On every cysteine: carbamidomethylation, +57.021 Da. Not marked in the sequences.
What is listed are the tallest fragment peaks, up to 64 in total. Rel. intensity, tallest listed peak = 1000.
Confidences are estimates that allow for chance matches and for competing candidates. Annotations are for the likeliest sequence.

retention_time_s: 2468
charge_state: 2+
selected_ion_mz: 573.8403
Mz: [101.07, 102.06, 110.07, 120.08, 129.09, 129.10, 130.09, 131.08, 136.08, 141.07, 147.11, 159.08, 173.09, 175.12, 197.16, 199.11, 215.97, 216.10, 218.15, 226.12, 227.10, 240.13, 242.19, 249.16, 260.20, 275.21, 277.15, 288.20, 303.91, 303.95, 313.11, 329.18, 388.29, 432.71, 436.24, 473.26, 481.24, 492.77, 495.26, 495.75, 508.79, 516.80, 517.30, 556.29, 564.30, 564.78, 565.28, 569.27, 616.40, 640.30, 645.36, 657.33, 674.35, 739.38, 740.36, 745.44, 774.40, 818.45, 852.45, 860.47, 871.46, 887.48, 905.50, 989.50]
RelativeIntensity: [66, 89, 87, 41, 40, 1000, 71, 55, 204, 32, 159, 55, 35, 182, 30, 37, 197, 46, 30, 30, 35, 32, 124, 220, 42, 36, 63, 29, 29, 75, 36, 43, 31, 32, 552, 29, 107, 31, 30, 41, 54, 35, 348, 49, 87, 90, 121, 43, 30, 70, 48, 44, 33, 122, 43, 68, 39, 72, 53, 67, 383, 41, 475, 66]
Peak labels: {"Imm-Q": 101.07, "Imm-E": 102.06, "y1-H2O": 129.10, "y1-NH3": 130.09, "y1": 147.11, "b2": 242.19, "y2": 260.20, "y9-NH3++": 508.79, "y9++": 517.30, "y7": 818.45, "b8": 887.48, "y8": 905.50}
Top hit: LKSSELQTIK 0.99
Chemical formula: C50H91N13O17; Calculated monoisotopic mass: 1145.6656 Da; Explained intensity: 39%; Backbone bonds with an ion: 5 of 9; From protein: RNA-binding protein Raly (Raly, Q64012); Location: 182-191

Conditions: Sampled organism(s): Mus musculus. Conditions of this sample: genotype: wild type; health: healthy. The protease here was trypsin. Mass spectrometer Q Exactive HF-X, fragmentation HCD.